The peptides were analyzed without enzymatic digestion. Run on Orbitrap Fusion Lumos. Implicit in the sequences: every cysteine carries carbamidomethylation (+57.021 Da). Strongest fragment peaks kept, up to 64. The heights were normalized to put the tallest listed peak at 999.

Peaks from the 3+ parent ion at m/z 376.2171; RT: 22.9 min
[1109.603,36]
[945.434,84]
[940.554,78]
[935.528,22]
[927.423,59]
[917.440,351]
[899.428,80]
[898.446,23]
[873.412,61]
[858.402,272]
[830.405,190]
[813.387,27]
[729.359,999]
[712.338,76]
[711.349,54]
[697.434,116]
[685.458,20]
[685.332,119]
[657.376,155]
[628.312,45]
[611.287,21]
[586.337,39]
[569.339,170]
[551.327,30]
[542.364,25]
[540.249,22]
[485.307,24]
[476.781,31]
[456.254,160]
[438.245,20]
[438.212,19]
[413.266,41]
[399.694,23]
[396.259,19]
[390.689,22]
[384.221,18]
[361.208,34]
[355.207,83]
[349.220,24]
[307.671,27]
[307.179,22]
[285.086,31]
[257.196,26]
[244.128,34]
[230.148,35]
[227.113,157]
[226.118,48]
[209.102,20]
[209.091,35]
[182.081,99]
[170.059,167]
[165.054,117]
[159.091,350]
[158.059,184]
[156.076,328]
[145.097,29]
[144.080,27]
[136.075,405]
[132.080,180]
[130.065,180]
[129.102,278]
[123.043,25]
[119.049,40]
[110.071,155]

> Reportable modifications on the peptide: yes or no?
No, nothing to report.

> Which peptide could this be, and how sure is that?
WDKKLTKAH [secure, 99%]

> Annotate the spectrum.
H immonium: 110.071
y1: 156.076
W immonium: 159.091
y2-H2O: 209.102
y2: 227.113
y6^2: 349.220
y3: 355.207
y7^2: 413.266
y4-H2O: 438.245
y4: 456.254
int(DKKL): 485.307
y5-H2O: 551.327
y5: 569.339
y6: 697.434
y8: 940.554

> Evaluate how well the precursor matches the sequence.
That is an error of 0.0 ppm, since the calculated m/z is 376.2171.